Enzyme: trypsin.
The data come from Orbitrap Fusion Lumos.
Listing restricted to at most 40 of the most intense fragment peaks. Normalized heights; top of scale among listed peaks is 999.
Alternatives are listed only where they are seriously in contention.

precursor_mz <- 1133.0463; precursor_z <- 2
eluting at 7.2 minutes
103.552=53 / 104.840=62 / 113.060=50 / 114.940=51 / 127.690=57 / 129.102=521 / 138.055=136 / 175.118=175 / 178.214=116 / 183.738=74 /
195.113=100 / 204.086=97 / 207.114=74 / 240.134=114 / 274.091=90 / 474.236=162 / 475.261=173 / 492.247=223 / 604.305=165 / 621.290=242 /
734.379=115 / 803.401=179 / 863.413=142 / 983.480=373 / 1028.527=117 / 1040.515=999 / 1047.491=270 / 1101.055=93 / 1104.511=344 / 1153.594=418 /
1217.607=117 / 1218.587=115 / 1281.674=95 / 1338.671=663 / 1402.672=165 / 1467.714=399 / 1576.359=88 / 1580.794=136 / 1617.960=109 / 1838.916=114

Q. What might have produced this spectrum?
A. AYKEELEGQLGPM(+15.99)AQETQAR
How sure: almost certain, 99%

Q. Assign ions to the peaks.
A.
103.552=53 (n/a) / 104.840=62 (n/a) / 113.060=50 (n/a) / 114.940=51 (n/a) / 127.690=57 (n/a) / 129.102=521 (n/a) / 138.055=136 (n/a) / 175.118=175 (y_1) / 178.214=116 (n/a) / 183.738=74 (n/a) /
195.113=100 (n/a) / 204.086=97 (n/a) / 207.114=74 (a_2) / 240.134=114 (n/a) / 274.091=90 (n/a) / 474.236=162 (b_4-H2O) / 475.261=173 (y_4) / 492.247=223 (b_4) / 604.305=165 (y_5) / 621.290=242 (b_5) /
734.379=115 (b_6) / 803.401=179 (y_7) / 863.413=142 (b_7) / 983.480=373 (n/a) / 1028.527=117 (n/a) / 1040.515=999 (y_10-CH4SO) / 1047.491=270 (y_9) / 1101.055=93 (n/a) / 1104.511=344 (y_10) / 1153.594=418 (y_11-CH4SO) /
1217.607=117 (y_11) / 1218.587=115 (b_11) / 1281.674=95 (n/a) / 1338.671=663 (y_13-CH4SO) / 1402.672=165 (y_13) / 1467.714=399 (y_14-CH4SO) / 1576.359=88 (n/a) / 1580.794=136 (y_15-CH4SO) / 1617.960=109 (n/a) / 1838.916=114 (n/a)

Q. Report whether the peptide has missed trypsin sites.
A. 1, after K3.

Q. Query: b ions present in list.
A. b4, b5, b6, b7 and b11.